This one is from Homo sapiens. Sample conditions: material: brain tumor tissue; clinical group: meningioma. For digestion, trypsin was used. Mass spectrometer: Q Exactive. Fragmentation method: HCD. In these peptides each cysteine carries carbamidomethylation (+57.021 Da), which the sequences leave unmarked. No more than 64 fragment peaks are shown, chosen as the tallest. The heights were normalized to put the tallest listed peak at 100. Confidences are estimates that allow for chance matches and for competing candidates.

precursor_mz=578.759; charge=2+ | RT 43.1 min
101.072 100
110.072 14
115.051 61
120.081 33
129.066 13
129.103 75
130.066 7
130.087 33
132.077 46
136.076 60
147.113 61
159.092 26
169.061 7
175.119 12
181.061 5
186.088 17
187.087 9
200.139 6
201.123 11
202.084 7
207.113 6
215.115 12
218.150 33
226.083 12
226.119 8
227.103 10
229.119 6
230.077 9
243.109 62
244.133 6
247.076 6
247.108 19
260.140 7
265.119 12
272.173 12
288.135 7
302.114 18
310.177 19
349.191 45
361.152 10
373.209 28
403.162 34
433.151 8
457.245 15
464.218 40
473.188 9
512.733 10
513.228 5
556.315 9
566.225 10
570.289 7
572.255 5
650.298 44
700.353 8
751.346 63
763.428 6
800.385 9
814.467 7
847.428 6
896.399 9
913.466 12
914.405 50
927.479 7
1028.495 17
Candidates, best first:
  GGQYTWDMAK | 99%
PTMs: none | Share of listed intensity explained: 71% | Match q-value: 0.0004 | From protein: Fibrinogen beta chain (FGB, P02675) | Taxon: Homo sapiens | Observed mass: 1155.503 Da | Peptide ends: one end was not made by the enzyme
Peak labels:
101.072 100 imm Q
110.072 14 ?
115.051 61 b2
120.081 33 ?
129.066 13 ?
129.103 75 y1-H2O
130.066 7 ?
130.087 33 y1-NH3
132.077 46 ?
136.076 60 imm Y
147.113 61 y1
159.092 26 imm W
169.061 7 ?
175.119 12 ?
181.061 5 ?
186.088 17 internal GQ
187.087 9 ?
200.139 6 y2-H2O
201.123 11 y2-NH3
202.084 7 ?
207.113 6 ?
215.115 12 a3
218.150 33 y2
226.083 12 b3-NH3
226.119 8 ?
227.103 10 ?
229.119 6 ?
230.077 9 ?
243.109 62 b3
244.133 6 ?
247.076 6 internal DM
247.108 19 internal YT-H2O
260.140 7 internal TW-CO
265.119 12 internal YT
272.173 12 ?
288.135 7 internal TW
302.114 18 internal WD
310.177 19 ?
349.191 45 y3
361.152 10 ?
373.209 28 ?
403.162 34 internal TWD
433.151 8 ?
457.245 15 ?
464.218 40 y4
473.188 9 ?
512.733 10 y8-H2O^2
513.228 5 y8-NH3^2
556.315 9 ?
566.225 10 internal YTWD
570.289 7 ?
572.255 5 ?
650.298 44 y5
700.353 8 ?
751.346 63 y6
763.428 6 ?
800.385 9 ?
814.467 7 ?
847.428 6 ?
896.399 9 y7-H2O
913.466 12 ?
914.405 50 y7
927.479 7 ?
1028.495 17 ?